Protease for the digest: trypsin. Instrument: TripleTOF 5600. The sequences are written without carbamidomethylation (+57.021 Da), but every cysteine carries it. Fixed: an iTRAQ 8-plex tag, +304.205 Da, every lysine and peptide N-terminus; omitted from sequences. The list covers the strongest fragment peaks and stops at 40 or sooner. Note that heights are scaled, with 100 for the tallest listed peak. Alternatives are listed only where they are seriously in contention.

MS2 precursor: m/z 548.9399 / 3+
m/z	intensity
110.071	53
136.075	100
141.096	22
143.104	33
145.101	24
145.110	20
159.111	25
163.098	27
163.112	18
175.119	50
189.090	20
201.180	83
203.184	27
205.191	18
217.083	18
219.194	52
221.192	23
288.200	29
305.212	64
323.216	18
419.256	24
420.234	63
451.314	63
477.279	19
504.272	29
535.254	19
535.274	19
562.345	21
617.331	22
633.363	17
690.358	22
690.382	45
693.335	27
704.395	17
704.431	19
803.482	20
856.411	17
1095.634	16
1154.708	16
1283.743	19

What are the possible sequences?
DN[Deamidated]TGYVSVSELR - confident, 98%

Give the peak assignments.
{"imm Y": 136.075, "y1+": 175.119, "y2+": 288.200, "intact tag": 305.212, "b1+": 420.234, "y4+": 504.272, "b2+": 535.274, "y6+": 690.382, "b4+": 693.335, "b5+": 856.411}

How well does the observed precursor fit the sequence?
The error is -20.1 ppm relative to the theoretical m/z of 548.9509.

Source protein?
EF-hand domain-containing protein (Ahy_A05g025851, A0A444Z8W2), residues 94 to 105.